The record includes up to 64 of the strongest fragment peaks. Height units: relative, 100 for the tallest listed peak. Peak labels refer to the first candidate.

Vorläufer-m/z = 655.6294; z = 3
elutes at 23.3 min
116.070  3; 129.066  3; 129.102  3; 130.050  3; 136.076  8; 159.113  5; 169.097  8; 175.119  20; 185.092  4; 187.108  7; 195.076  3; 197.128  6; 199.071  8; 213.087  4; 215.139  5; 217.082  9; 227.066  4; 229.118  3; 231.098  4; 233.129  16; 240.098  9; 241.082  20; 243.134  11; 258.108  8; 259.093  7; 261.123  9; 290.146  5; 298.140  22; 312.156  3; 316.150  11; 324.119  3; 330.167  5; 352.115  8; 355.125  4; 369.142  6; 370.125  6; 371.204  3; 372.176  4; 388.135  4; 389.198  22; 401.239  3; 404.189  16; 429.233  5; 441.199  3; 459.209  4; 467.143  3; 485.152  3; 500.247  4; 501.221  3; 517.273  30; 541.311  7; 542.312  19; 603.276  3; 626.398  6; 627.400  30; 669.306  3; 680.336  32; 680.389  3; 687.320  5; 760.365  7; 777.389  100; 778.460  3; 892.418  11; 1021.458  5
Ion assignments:
mz,ion
175.119,y1+
290.146,y2+
404.189,y3+
517.273,y4+
680.336,y5+
777.389,y6+
389.198,y6++
892.418,y7+
1021.458,y8+
187.108,b2+
316.150,b3+
429.233,b4+
687.320,b6+
500.247,y4-NH3+
760.365,y6-NH3+
169.097,b2-H2O+
298.140,b3-H2O+
669.306,b6-H2O+
159.113,a2+
401.239,a4+
185.092,int DP-CO
199.071,int SE-H2O
213.087,int DP
215.139,int EI-CO
217.082,int SE
231.098,int EE-CO
233.129,int PY-CO
240.098,int EQ-H2O
241.082,int EE-H2O
243.134,int EI
258.108,int EQ
259.093,int EE
261.123,int PY
312.156,int SEI-H2O
330.167,int SEI
370.125,int EEE-H2O
372.176,int EIE
388.135,int EEE
459.209,int SEIE
501.221,int EIEE
603.276,int PYLND
136.076,imm(Y)
What it could be:
1. VSEIEEEQEDPYLNDR (99%)
PTMs: none; Calculated monoisotopic mass: 1963.8647 Da; Intensity explained: 79%; Cleavages seen: 12 of 15; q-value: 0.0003; Neutral mass: 1963.866 Da

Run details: The digestion used trypsin. Which instrument? Q Exactive.